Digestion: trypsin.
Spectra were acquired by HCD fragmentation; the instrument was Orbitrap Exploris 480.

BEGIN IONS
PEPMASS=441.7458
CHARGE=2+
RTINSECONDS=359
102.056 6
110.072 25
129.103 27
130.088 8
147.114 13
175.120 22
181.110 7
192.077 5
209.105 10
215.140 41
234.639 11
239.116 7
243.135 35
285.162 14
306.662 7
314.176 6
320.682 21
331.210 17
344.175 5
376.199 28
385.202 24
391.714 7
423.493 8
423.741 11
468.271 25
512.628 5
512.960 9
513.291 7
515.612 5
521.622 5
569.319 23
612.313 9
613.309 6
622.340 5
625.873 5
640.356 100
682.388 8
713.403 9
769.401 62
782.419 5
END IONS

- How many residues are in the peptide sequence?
  Number of residues: 8.

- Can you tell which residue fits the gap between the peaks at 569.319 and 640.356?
  A gap of 71.037 fits alanine (A), residue mass 71.037.

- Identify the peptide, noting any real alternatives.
  IEATHGVR (0.99)

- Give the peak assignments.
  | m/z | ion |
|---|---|
| 175.12 | y1 |
| 331.21 | y3 |
| 468.27 | y4 |
| 234.64 | y4^2 |
| 569.32 | y5 |
| 285.16 | y5^2 |
| 640.36 | y6 |
| 320.68 | y6^2 |
| 769.40 | y7 |
| 385.20 | y7^2 |
| 243.14 | b2 |
| 314.18 | b3 |
| 622.34 | y6-H2O |
| 376.20 | y7-H2O^2 |
| 215.14 | a2 |
| 239.12 | int TH |
| 102.06 | imm(E) |
| 110.07 | imm(H) |

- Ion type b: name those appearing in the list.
  b2 and b3.

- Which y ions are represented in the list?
  y1, y3, y4, y5, y6 and y7.

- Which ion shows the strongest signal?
  Peak m/z 640.356 -> y6: the last 6 residues (ATHGVR), charge 1+.

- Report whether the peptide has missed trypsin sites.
  None.